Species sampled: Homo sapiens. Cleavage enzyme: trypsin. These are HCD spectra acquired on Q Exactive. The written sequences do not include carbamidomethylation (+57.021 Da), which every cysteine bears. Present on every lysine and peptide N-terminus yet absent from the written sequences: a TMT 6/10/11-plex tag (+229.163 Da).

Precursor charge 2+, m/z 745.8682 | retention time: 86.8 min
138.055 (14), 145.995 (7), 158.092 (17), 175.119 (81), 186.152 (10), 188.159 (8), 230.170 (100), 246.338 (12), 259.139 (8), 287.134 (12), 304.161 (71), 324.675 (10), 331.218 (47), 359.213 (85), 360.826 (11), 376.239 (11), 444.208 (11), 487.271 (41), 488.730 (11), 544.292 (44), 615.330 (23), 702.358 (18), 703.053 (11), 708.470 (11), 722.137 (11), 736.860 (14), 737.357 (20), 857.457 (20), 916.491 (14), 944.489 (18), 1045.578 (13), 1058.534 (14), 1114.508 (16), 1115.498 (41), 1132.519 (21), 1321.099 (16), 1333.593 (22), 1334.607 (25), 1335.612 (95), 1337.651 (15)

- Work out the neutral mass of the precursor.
  Computed: 1489.722 Da. Method: (m/z − 1.00728) × 2.

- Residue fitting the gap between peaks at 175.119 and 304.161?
  The distance between the peaks is 129.042, which fits the residue mass of glutamate (E), 129.043.

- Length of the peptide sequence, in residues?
  11 residues long.

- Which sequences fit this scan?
  EQGAELSNEER
ID confidence: 0.99
Could also be: none found

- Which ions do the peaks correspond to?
  y1-NH3 158.092, y1 175.119, whole tag 230.170, y2-NH3 287.134, y2 304.161, a1 331.218, b1 359.213, internal ELSN 444.208, b2 487.271, b3 544.292, b4 615.330, precursor-H2O(2+) 736.860, precursor-NH3(2+) 737.357, b6 857.457, a7 916.491, b7 944.489, b8 1058.534, y10-H2O 1114.508, y10-NH3 1115.498, y10 1132.519

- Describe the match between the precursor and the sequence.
  Taking 745.8679 as the calculated m/z, the error equals +0.5 ppm.

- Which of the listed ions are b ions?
  b1, b2, b3, b4, b6, b7 and b8.

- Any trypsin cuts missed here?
  No missed sites.